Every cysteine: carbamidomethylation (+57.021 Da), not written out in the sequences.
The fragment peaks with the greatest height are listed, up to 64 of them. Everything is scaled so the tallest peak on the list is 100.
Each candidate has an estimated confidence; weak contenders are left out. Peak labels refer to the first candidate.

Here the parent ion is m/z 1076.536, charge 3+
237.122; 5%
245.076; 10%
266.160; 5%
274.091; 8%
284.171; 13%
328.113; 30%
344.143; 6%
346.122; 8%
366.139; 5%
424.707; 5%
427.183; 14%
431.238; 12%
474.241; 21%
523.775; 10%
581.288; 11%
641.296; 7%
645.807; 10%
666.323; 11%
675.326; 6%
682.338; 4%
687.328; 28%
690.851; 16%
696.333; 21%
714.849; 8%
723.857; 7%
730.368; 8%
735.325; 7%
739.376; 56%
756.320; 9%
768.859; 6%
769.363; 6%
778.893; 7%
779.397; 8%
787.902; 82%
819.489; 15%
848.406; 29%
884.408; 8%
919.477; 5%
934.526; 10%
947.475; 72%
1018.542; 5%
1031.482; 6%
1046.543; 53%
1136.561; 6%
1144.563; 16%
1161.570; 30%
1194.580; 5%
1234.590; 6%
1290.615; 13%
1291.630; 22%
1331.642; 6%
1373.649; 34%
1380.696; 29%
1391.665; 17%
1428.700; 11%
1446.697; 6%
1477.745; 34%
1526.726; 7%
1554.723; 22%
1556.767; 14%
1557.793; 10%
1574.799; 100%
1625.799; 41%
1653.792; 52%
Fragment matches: 284.171 = y2 | 431.238 = y3 | 819.489 = y6 | 1136.561 = y9 | 1380.696 = y11 | 690.851 = y11^2 | 1477.745 = y12 | 739.376 = y12^2 | 1574.799 = y13 | 787.902 = y13^2 | 735.325 = b6 | 848.406 = b7 | 424.707 = b7^2 | 947.475 = b8 | 474.241 = b8^2 | 1046.543 = b9 | 523.775 = b9^2 | 1161.570 = b10 | 581.288 = b10^2 | 1290.615 = b11 | 645.807 = b11^2 | 1391.665 = b12 | 696.333 = b12^2 | 1554.723 = b13 | 1653.792 = b14 | 266.160 = y2-H2O | 682.338 = y11-NH3^2 | 730.368 = y12-H2O^2 | 778.893 = y13-H2O^2 | 1373.649 = b12-H2O | 687.328 = b12-H2O^2 | 768.859 = b13-H2O^2 | 919.477 = a8 | 1018.542 = a9 | 1526.726 = a13 | 1625.799 = a14 | 245.076 = internal-DE | 328.113 = internal-DET-H2O | 344.143 = internal-VDE | 346.122 = internal-DET | 641.296 = internal-PPPFSD | 769.363 = b13-H2O^2 M+1 | 779.397 = y13-H2O^2 M+1
Shortlist:
1) RPCFSSLVVDETYVPPPFSDDKFIFHK (confidence 99%)
Elemental formula: C151H219N35O42S
Calculated monoisotopic mass: 3226.5798 Da
Matched intensity: 83%
Backbone bonds with an ion: 15 of 26
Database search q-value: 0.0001
Residues whose order the peaks leave open: R1-S6, P17-F18, S19-D21, K22-I24, H26-K27

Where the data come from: Protein cleavage by trypsin.